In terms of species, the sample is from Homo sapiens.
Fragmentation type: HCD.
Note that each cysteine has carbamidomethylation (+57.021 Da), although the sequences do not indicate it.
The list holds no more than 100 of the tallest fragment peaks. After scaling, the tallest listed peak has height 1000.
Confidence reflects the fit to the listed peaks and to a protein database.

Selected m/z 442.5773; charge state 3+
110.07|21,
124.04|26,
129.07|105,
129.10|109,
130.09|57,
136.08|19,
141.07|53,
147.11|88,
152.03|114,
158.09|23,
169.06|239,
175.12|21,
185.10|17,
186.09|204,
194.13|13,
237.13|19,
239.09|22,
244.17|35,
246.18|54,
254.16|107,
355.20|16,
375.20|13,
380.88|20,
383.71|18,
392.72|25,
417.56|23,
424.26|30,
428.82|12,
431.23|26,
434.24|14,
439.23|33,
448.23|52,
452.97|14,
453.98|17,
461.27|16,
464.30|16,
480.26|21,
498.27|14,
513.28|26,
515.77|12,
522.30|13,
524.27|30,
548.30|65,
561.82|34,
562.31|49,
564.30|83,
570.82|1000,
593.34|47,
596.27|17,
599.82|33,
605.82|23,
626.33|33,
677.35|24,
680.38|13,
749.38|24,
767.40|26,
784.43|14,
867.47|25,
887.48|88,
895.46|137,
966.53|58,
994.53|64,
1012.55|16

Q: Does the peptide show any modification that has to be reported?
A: Modifications to report: none.

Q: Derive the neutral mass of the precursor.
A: The expression (m/z − 1.00728) × 3 evaluates to 1324.710 Da.

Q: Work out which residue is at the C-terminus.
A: That is lysine (K).

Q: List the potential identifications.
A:
* GQPRPLESSQVK, 99%

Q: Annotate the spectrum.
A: y1-H2O (129.10); y1-NH3 (130.09); y1 (147.11); a2 (158.09); b2-NH3 (169.06); b2 (186.09); y2 (246.18); int. PR (254.16); y10³⁺ (380.88); y4 (461.27); int. PRPL (464.30); y9²⁺ (522.30); y5 (548.30); y10-H2O²⁺ (561.82); y10-NH3²⁺ (562.31); y10²⁺ (570.82); int. PRPLE (593.34); y11-NH3²⁺ (626.33); y6 (677.35); int. PRPLES (680.38); y8 (887.48)